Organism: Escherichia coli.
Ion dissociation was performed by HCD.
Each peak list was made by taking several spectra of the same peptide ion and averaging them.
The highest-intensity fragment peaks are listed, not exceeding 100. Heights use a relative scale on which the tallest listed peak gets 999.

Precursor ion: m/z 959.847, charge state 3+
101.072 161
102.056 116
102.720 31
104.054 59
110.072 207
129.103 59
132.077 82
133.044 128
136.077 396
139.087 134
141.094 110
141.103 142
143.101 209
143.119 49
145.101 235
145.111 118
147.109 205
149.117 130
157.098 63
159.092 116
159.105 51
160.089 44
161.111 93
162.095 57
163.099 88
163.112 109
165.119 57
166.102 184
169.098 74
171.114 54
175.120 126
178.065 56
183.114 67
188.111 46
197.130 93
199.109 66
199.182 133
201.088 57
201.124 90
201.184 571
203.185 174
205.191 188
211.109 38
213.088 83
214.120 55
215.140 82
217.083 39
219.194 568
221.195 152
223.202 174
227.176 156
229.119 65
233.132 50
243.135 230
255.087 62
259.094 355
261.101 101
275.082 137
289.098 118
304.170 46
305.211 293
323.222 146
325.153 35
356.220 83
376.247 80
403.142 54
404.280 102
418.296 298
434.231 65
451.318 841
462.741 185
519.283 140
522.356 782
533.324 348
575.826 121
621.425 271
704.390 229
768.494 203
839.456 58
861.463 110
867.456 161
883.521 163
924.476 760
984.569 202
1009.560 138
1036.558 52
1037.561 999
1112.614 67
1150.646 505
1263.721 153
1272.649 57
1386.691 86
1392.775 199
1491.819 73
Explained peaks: b(7) = 1037.561; y(1) = 451.318; y(2) = 522.356; b(6) = 924.476; b(8) = 1150.646; imm. Y = 136.077; b(2) = 533.324; b(1) = 418.296; intact tag = 305.211; y(3) = 621.425; internal LE = 243.135; b(4) = 704.390; y(4) = 768.494; y(6) = 984.569; b(10) = 1392.775; y(5) = 883.521; imm. Q = 101.072; b(5) = 867.456; internal II = 227.176; b(9) = 1263.721; a(7) = 1009.560; internal NC(+57.02) = 275.082; internal II-CO = 199.182; imm. C(cam) = 133.044; internal C(+57.02)Q = 289.098; imm. E = 102.056; internal C(+57.02)Q-CO = 261.101; internal EV-CO = 201.124; y(9) = 1386.691; internal ILE = 356.220; internal LE-CO = 215.140; b(11) = 1491.819; y(7) = 1112.614; internal EV = 229.119; a(5) = 839.456; y(8) = 1272.649; internal VN = 214.120; internal GI = 171.114; internal NC(+57.02)Q = 403.142; internal GI-CO = 143.119; internal TD = 217.083; internal EV-H2O = 211.109
Rank 1: (+304.21)-IDGNYGIILEVNC(+57.02)QTDFVAK(+304.21)
Confidence in the match: 0.99
PTMs: an iTRAQ 8-plex tag on the N-terminus, carbamidomethylation on C13 and an iTRAQ 8-plex tag on K20 | Calculated mass: 2876.5204 Da | Cleavages seen: 18 of 19 | Protein: Elongation factor Ts (tsf, P0A6P1) | Species: Escherichia coli | Stretches of unproven order: G3-N4